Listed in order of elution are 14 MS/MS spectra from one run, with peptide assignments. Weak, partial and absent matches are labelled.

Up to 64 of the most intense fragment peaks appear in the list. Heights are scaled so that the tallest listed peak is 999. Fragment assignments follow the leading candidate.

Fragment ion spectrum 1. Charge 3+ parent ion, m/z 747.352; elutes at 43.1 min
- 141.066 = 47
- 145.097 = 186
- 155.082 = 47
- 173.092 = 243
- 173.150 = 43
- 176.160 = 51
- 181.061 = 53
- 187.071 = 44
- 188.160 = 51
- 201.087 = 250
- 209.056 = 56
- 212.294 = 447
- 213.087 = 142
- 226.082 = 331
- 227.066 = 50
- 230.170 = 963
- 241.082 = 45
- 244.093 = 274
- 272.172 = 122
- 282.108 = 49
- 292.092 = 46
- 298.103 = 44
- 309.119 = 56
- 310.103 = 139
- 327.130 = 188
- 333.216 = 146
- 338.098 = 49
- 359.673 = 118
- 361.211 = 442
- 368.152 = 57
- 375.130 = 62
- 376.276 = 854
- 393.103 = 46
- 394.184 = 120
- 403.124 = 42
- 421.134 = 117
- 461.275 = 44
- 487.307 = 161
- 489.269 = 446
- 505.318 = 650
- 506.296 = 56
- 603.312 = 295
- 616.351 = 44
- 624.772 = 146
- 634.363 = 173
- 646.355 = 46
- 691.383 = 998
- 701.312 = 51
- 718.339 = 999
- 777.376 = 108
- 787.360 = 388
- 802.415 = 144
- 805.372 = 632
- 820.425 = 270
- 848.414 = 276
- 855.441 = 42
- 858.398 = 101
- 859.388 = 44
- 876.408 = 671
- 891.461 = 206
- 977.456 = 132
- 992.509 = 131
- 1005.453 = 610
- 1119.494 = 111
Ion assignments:
b4: 718.34
y4: 691.38
tag ion: 230.17
y1: 376.28
b6: 876.41
y2: 505.32
b5: 805.37
b7: 1005.45
b2: 489.27
b1: 361.21
b5-H2O: 787.36
int. EN-H2O: 226.08
b3: 603.31
a6: 848.41
int. EN: 244.09
y5: 820.43
int. AE: 201.09
int. TA: 173.09
y6: 891.46
int. TA-CO: 145.10
y3: 634.36
y2-H2O: 487.31
a1: 333.22
y5-H2O: 802.42
a7: 977.46
y7: 992.51
b8: 1119.49
a5: 777.38
b6-H2O: 858.40
b4-NH3: 701.31
int. TA-H2O: 155.08
y3-H2O: 616.35
int. EG: 187.07
b6-NH3: 859.39
a2: 461.28
Possible peptides:
1. [+229.1629]-MQNDSAENETAEGEEK[+229.1629]	almost certain
Monoisotopic mass: 2239.0316 Da | Explained intensity: 82%

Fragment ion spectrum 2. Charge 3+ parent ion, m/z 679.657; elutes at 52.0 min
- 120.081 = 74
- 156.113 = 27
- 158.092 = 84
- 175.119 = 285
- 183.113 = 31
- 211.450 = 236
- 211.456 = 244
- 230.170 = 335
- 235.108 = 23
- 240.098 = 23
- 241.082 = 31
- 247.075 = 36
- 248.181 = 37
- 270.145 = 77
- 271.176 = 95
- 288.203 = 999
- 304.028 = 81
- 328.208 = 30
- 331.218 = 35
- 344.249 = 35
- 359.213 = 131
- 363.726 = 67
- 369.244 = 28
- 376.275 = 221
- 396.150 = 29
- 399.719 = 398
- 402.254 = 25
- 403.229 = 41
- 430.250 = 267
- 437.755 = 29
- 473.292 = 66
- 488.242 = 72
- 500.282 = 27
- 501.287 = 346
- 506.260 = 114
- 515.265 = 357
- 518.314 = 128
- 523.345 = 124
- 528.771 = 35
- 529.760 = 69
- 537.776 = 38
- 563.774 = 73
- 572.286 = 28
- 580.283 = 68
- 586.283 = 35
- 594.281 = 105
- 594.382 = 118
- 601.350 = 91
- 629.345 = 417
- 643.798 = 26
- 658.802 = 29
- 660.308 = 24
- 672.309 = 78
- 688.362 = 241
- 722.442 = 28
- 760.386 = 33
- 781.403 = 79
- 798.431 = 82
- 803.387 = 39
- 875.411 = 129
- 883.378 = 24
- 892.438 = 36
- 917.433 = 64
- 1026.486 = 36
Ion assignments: -
Possible peptides: no reliable match

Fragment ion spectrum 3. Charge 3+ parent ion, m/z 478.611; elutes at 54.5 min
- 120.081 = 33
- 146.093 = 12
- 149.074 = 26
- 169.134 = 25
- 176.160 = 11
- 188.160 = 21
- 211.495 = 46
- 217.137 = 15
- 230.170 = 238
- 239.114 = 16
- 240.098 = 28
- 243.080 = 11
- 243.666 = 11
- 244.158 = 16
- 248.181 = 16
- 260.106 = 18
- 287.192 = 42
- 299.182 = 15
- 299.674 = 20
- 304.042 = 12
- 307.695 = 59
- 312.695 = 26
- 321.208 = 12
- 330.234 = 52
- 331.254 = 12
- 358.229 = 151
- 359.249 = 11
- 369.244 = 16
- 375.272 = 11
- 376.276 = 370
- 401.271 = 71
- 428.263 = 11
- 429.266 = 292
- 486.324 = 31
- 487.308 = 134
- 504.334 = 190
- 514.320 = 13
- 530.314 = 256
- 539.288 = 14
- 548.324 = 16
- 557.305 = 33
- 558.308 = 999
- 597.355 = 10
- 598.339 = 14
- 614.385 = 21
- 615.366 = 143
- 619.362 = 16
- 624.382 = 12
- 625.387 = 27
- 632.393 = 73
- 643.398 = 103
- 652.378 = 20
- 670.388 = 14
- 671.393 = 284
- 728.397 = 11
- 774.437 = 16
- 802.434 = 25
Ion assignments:
b4: 558.31
y1: 376.28
b3: 429.27
b5: 671.39
a4: 530.31
tag ion: 230.17
y2: 504.33
b2: 358.23
y3-NH3: 615.37
y2-NH3: 487.31
a5: 643.40
y3: 632.39
a3: 401.27
a2: 330.23
b1: 287.19
y2-H2O: 486.32
b6: 802.43
y3-H2O: 614.39
int. MQ: 260.11
y2-NH3++: 244.16
a6: 774.44
y1-NH3: 359.25
Possible peptides:
1. [+229.1629]-GAAELMQQK[+229.1629]	almost certain
Monoisotopic mass: 1432.8114 Da | Explained intensity: 84%

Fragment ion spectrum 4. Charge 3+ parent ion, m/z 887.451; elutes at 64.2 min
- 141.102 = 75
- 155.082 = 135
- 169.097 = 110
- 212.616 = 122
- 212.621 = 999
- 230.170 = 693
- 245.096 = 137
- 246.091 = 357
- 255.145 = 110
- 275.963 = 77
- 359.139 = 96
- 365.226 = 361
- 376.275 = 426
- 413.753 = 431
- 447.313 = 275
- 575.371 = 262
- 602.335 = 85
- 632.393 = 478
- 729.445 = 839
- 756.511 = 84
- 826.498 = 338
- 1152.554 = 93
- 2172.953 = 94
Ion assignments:
y6: 729.45
tag ion: 230.17
y5: 632.39
y7++: 413.75
y1: 376.28
y6++: 365.23
int. MN: 246.09
y7: 826.50
y2: 447.31
y4: 575.37
b2: 245.10
int. GP: 155.08
int. PA: 169.10
b3: 359.14
b8: 1152.55
int. K[+229.1629]DE: 602.34
int. PA-CO: 141.10
Possible peptides:
1. [+42.0106]-AMNYSAK[+229.1629]DEVDGGPAGPPGGAAK[+229.1629]	highly likely
Monoisotopic mass: 2659.3318 Da | Explained intensity: 78%

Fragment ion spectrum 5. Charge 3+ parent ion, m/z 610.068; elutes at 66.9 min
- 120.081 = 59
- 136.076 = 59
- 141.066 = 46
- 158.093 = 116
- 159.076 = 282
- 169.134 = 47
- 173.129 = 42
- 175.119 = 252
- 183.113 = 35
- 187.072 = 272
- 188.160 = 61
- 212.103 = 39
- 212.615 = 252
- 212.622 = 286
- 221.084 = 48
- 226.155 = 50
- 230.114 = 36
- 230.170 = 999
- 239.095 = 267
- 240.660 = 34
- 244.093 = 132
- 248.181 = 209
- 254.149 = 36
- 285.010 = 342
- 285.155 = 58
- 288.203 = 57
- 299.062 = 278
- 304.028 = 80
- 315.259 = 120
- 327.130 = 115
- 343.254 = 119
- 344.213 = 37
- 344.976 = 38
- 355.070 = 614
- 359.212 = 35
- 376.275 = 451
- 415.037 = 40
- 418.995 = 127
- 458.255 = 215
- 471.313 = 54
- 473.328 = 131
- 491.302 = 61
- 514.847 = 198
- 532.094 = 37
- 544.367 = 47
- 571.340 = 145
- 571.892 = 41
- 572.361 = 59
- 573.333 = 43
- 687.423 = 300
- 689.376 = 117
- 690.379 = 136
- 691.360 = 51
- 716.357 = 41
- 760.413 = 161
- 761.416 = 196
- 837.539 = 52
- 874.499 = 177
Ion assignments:
tag ion: 230.17
y1: 376.28
y4: 687.42
b5++: 514.85
a1: 315.26
b1: 343.25
y2: 491.30
b3: 572.36
b2: 471.31
a3: 544.37
y4++: 344.21
Possible peptides:
1. [+229.1629]-LQTVK[+229.1629]LPVDK[+229.1629]	almost certain
Monoisotopic mass: 1827.1802 Da | Explained intensity: 29%

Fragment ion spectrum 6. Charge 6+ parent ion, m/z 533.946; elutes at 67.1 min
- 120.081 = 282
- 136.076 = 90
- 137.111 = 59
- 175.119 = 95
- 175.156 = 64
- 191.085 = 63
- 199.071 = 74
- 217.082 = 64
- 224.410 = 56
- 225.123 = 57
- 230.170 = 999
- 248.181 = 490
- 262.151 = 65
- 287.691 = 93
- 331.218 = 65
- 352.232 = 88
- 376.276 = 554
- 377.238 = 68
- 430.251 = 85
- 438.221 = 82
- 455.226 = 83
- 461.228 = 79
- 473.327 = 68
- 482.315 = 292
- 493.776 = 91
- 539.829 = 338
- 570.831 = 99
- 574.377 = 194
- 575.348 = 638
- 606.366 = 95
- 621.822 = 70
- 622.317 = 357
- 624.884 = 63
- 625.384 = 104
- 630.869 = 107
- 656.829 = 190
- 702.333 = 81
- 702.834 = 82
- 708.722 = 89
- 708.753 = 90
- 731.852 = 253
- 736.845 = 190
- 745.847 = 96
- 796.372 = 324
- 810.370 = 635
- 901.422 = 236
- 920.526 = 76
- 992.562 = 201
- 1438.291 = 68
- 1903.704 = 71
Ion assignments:
tag ion: 230.17
y6++: 575.35
b11++: 810.37
y1: 376.28
b8++: 622.32
y5++: 539.83
y4++: 482.32
imm F: 120.08
b13-H2O++: 901.42
b10-H2O++: 736.85
b10++: 745.85
y3: 606.37
b9++ iso1: 702.83
b9++: 702.33
int. SE-H2O: 199.07
b1: 377.24
int. SE: 217.08
y7++: 624.88
Possible peptides:
1. [+229.1629]-FHTVRDEEC[+57.0215]SELSMVADK[+229.1629]TEK[+229.1629]	almost certain
Monoisotopic mass: 3197.6305 Da | Explained intensity: 58%

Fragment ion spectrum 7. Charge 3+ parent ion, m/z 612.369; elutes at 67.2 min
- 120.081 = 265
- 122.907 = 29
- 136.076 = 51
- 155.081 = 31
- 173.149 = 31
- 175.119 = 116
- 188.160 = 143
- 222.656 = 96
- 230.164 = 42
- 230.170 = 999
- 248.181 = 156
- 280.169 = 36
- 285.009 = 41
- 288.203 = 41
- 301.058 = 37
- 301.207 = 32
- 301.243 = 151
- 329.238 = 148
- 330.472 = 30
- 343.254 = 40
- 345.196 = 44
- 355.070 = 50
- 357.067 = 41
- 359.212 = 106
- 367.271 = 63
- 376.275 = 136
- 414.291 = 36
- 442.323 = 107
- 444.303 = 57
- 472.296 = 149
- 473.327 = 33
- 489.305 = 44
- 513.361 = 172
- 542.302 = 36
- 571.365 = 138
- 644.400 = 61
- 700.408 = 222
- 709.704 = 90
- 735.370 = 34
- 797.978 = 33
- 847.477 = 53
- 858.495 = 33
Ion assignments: -
Possible peptides: no reliable match

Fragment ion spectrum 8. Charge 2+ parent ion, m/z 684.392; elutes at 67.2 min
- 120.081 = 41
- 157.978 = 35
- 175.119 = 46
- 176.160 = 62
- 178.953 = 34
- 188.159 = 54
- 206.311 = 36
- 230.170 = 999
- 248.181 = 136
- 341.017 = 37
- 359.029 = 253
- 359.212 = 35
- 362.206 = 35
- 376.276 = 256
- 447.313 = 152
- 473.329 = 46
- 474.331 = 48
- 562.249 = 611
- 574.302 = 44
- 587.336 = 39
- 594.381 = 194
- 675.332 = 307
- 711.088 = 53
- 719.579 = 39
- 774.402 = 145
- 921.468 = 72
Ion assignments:
tag ion: 230.17
b3: 562.25
b4: 675.33
y1: 376.28
y3: 594.38
y2: 447.31
b5: 774.40
b6: 921.47
imm F: 120.08
a1: 362.21
Possible peptides:
1. [+229.1629]-C[+57.0215]GDLVFAK[+229.1629]	almost certain
Monoisotopic mass: 1366.7685 Da | Explained intensity: 74%

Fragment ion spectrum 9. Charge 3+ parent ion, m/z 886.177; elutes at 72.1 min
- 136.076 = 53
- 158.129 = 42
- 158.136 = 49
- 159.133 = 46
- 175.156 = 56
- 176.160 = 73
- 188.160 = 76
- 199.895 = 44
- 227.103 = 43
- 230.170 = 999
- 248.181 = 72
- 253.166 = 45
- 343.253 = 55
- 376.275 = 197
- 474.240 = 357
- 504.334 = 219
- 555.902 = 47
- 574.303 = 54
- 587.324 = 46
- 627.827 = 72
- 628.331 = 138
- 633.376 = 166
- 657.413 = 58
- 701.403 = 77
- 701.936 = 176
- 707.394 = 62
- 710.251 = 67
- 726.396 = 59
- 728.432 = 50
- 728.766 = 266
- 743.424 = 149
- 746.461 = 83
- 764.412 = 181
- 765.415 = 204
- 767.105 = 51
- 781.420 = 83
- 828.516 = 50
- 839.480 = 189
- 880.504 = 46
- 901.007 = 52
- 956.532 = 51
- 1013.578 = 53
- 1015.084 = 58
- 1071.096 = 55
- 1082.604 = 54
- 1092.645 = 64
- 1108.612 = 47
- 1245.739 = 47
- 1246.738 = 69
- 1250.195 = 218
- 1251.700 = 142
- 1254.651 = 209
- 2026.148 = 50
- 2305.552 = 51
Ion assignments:
tag ion: 230.17
b2: 474.24
y2: 504.33
b9: 1254.65
y1: 376.28
b5-NH3: 839.48
y8++: 701.94
y3: 633.38
b4: 743.42
y4: 746.46
b9++: 627.83
b4-NH3: 726.40
int. LGK[+229.1629]E: 657.41
b7: 1082.60
y12++: 901.01
y15+++: 728.43
b3: 587.32
precursor-NH3+++: 880.50
Possible peptides:
1. [+229.1629]-EDLRLPEGDLGK[+229.1629]EIEQK[+229.1629]	almost certain
Monoisotopic mass: 2655.5052 Da | Explained intensity: 53%

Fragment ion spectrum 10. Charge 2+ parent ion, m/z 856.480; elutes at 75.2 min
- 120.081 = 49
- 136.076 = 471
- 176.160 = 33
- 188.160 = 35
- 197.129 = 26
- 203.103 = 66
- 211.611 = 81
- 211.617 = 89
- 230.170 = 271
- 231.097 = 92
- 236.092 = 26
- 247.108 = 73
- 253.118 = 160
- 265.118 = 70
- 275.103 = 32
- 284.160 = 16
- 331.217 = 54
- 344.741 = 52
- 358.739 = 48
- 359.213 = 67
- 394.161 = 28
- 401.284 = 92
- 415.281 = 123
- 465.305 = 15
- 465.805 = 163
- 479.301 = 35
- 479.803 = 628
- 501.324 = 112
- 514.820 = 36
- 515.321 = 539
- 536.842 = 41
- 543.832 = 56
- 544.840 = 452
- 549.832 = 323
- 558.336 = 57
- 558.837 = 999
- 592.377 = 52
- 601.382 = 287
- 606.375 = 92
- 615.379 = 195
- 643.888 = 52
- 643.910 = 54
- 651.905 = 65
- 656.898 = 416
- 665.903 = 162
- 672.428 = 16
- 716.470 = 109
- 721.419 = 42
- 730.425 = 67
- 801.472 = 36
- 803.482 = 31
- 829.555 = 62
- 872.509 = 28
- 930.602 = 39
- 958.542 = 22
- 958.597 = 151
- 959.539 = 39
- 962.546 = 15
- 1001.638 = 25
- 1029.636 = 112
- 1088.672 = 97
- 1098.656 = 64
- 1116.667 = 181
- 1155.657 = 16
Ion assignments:
b6++: 558.84
b5++: 515.32
imm Y: 136.08
b8-H2O++: 656.90
b6-H2O++: 549.83
tag ion: 230.17
b7++: 615.38
b6: 1116.67
b8++: 665.90
y2: 253.12
b4: 958.60
b5: 1029.64
b2: 716.47
a6: 1088.67
int. TE: 231.10
b7-H2O++: 606.38
b1: 359.21
b9++: 730.43
int. TE-CO: 203.10
b6-H2O: 1098.66
b3: 829.56
a1: 331.22
b9-H2O++: 721.42
a4: 930.60
int. TEY: 394.16
a5: 1001.64
Possible peptides:
1. [+229.1629]-EK[+229.1629]LEASITEYA	almost certain
Monoisotopic mass: 1710.9446 Da | Explained intensity: 61%

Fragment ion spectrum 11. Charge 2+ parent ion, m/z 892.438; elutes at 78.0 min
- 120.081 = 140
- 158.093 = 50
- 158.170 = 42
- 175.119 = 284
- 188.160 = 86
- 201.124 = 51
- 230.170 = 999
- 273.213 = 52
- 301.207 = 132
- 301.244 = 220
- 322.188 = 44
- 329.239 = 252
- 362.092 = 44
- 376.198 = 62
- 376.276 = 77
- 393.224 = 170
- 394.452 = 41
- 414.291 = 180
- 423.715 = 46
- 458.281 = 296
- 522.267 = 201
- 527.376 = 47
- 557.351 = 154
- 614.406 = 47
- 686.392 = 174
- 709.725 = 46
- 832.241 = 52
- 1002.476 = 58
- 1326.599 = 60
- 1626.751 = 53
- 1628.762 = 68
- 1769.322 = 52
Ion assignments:
tag ion: 230.17
b2: 458.28
y1: 175.12
b1: 329.24
a1: 301.24
y4: 522.27
b4: 686.39
y3: 393.22
b3: 557.35
imm F: 120.08
y3-NH3: 376.20
y11: 1326.60
b7-H2O: 1002.48
int. SL: 201.12
y1-NH3: 158.09
y2: 322.19
Possible peptides:
1. [+229.1629]-VEVEC[+57.0215]SSLEEAFR	almost certain
Monoisotopic mass: 1782.8661 Da | Explained intensity: 75%

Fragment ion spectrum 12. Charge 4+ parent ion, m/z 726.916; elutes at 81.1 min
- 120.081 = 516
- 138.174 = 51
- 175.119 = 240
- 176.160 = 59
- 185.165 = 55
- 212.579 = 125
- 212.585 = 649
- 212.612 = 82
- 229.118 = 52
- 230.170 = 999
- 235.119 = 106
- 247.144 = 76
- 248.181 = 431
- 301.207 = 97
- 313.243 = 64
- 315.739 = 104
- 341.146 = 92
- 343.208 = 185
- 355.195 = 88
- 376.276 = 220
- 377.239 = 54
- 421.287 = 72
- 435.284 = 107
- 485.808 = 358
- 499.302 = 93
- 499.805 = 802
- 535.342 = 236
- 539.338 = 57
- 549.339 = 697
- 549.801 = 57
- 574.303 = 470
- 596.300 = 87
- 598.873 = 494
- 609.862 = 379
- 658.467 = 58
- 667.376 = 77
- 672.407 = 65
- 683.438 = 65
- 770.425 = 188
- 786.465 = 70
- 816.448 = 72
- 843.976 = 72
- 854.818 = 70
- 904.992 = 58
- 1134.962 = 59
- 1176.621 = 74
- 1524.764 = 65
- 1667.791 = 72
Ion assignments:
tag ion: 230.17
b5++: 499.81
b6++: 549.34
imm F: 120.08
b7++: 598.87
y9++: 609.86
y1: 175.12
y3: 343.21
b4++: 435.28
b1: 301.21
y7-NH3++: 499.30
int. PNE: 341.15
y10++: 667.38
int. VF: 247.14
b11++: 843.98
b10++: 786.47
b17+++: 854.82
b8++: 672.41
y4-NH3: 683.44
b2: 658.47
int. EV: 229.12
Possible peptides:
1. [+229.1629]-AK[+229.1629]PNEVVFLDDFGSNLK[+229.1629]PAR	almost certain
Monoisotopic mass: 2903.6478 Da | Explained intensity: 57%

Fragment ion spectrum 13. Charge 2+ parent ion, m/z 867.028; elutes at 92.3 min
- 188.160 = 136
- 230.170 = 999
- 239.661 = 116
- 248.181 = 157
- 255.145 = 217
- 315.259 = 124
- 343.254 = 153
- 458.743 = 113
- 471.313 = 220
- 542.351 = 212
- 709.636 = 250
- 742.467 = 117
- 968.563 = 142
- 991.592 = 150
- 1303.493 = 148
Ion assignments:
tag ion: 230.17
b2: 471.31
y2-NH3: 255.15
b3: 542.35
b1: 343.25
y9: 991.59
b7: 968.56
a1: 315.26
b5: 742.47
Possible peptides:
1. [+229.1629]-LQALSPELLAPVPR	highly likely
Monoisotopic mass: 1732.0450 Da | Explained intensity: 72%

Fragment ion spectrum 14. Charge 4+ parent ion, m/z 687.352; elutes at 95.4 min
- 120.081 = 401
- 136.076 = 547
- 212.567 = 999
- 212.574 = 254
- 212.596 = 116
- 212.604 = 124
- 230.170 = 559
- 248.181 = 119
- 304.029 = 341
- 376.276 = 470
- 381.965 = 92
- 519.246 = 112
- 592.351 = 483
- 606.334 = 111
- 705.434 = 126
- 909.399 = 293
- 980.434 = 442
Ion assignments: -
Possible peptides: none found

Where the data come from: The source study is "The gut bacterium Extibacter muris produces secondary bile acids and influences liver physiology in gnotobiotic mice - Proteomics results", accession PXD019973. Sample from Mus musculus. Sample details: material: liver. Digested with trypsin. The instrument used was Q Exactive HF.